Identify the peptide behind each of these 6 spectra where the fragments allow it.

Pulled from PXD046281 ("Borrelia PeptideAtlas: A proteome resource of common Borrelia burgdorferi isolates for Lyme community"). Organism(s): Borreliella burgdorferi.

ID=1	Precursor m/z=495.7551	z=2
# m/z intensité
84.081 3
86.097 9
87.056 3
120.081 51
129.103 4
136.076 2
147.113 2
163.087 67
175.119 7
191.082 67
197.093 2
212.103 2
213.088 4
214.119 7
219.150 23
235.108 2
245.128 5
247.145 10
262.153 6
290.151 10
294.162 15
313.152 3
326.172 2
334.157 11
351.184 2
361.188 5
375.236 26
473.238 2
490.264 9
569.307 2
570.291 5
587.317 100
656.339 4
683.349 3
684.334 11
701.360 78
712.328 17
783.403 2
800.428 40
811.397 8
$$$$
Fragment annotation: 175.119 (y1); 262.153 (y2); 375.236 (y3); 490.264 (y4); 587.317 (y5); 294.162 (y5²⁺); 701.360 (y6); 351.184 (y6²⁺); 800.428 (y7); 245.128 (y2-NH3); 473.238 (y4-NH3); 569.307 (y5-H2O); 570.291 (y5-NH3); 683.349 (y6-H2O); 684.334 (y6-NH3); 783.403 (y7-NH3); 212.103 (internal-NP); 213.088 (internal-PD); 214.119 (internal-VN); 326.172 (internal-PDI); 86.097 (imm(L/I)); 87.056 (imm(N)); 120.081 (imm(F))
Possible peptides:
#1 (+42.01)-FVNPDISR selected as M+1 0.90
Neutral mass: 989.496 Da (M+1 peak)

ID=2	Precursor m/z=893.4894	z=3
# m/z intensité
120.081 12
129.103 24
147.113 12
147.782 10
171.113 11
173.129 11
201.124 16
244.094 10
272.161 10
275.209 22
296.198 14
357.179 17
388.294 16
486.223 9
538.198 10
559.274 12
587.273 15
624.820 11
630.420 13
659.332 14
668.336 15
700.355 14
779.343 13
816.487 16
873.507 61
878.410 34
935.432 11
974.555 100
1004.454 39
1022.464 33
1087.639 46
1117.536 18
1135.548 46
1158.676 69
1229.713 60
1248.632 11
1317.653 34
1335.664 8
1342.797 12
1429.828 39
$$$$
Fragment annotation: 147.113 (y1); 275.209 (y2); 388.294 (y3); 630.420 (y5); 816.487 (y7); 873.507 (y8); 974.555 (y9); 1087.639 (y10); 1158.676 (y11); 1229.713 (y12); 1342.797 (y13); 1429.828 (y14); 171.113 (b2); 357.179 (b4); 779.343 (b7); 878.410 (b8); 935.432 (b9); 1022.464 (b10); 1135.548 (b11); 1248.632 (b12); 1335.664 (b13); 129.103 (y1-H2O); 1004.454 (b10-H2O); 1117.536 (b11-H2O); 1317.653 (b13-H2O); 173.129 (internal-SL-CO); 201.124 (internal-SL); 244.094 (internal-GAD); 272.161 (internal-SLA); 538.198 (internal-DFM(+15.99)Q); 120.081 (imm(F))
Possible peptides:
#1 IGADFM(+15.99)QVGSLISLAALTGGELEIKK selected as M+1 0.99
Neutral mass: 2677.446 Da (M+1 peak)

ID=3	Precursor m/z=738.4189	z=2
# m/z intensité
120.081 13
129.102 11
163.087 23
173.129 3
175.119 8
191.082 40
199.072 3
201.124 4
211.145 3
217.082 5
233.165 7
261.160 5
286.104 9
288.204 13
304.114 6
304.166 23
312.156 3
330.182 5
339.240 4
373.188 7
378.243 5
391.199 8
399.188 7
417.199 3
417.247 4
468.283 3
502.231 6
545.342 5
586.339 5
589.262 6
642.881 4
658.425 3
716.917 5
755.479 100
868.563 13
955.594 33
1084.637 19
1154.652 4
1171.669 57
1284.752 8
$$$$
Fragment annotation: 175.119 (y1); 288.204 (y2); 417.247 (y3); 545.342 (y4); 658.425 (y5); 755.479 (y6); 378.243 (y6²⁺); 868.563 (y7); 955.594 (y8); 1084.637 (y9); 1171.669 (y10); 586.339 (y10²⁺); 1284.752 (y11); 642.881 (y11²⁺); 1154.652 (y10-NH3); 173.129 (internal-LS-CO); 199.072 (internal-SE-H2O); 201.124 (internal-LS); 211.145 (internal-IP); 217.082 (internal-SE); 286.104 (internal-SES-H2O); 304.114 (internal-SES); 339.240 (internal-PLK); 417.199 (internal-LSES); 468.283 (internal-PLKE); 120.081 (imm(F))
Possible peptides:
#1 (+42.01)-FLSESIPLKELR selected as M+2 0.90
Neutral mass: 1474.823 Da (M+2 peak)

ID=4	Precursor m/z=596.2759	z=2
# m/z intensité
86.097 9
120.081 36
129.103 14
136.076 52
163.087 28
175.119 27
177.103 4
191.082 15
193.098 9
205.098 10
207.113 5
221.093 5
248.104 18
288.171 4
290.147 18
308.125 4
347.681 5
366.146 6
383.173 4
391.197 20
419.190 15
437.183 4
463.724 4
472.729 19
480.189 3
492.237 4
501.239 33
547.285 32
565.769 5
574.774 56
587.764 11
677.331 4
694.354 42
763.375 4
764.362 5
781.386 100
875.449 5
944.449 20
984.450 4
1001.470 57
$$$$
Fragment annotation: 175.119 (y1); 290.147 (y2); 419.190 (y3); 547.285 (y4); 694.354 (y5); 347.681 (y5²⁺); 781.386 (y6); 391.197 (y6²⁺); 944.449 (y7); 472.729 (y7²⁺); 1001.470 (y8); 501.239 (y8²⁺); 677.331 (y5-NH3); 763.375 (y6-H2O); 764.362 (y6-NH3); 463.724 (y7-H2O²⁺); 984.450 (y8-NH3); 492.237 (y8-H2O²⁺); 193.098 (internal-GY-CO); 221.093 (internal-GY); 308.125 (internal-GYS); 120.081 (imm(F)); 136.076 (imm(Y))
Possible peptides:
#1 (+42.01)-FGYSFKEDR selected as M+1 0.90
Neutral mass: 1190.537 Da (M+1 peak)

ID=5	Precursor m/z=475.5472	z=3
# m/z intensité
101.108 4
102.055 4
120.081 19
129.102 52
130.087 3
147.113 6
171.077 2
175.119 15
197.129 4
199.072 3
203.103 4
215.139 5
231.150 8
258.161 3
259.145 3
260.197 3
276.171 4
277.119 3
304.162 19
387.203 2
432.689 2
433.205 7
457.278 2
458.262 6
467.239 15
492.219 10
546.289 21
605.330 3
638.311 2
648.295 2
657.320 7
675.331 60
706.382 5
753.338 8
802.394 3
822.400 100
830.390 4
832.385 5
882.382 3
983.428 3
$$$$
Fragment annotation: none
Possible peptides: no peptide assigned
Neutral mass: 1423.620 Da

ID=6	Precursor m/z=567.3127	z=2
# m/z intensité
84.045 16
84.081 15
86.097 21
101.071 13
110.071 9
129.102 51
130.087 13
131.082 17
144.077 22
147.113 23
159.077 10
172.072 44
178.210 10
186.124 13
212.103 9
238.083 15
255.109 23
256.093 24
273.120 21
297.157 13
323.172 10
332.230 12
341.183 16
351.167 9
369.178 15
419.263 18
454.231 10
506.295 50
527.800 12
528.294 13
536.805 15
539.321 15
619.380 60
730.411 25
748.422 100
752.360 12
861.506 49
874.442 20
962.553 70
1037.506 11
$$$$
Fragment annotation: 147.113 (y1); 332.230 (y3); 419.263 (y4); 506.295 (y5); 619.380 (y6); 748.422 (y7); 861.506 (y8); 962.553 (y9); 129.102 (y1-H2O); 130.087 (y1-NH3); 730.411 (y7-H2O); 186.124 (internal-GK); 84.045 (imm(E-H2O)); 84.081 (imm(K-NH3)); 86.097 (imm(L/I)); 101.071 (imm(Q))
Possible peptides:
#1 (+42.01)-QTLELSSGKK selected as M+1 0.70
#2 (+42.01)-Q(+0.98)TLELSSGKK 0.15
Deamidation and a 13C precursor both add about 1 Da.
Neutral mass: 1132.611 Da (M+1 peak)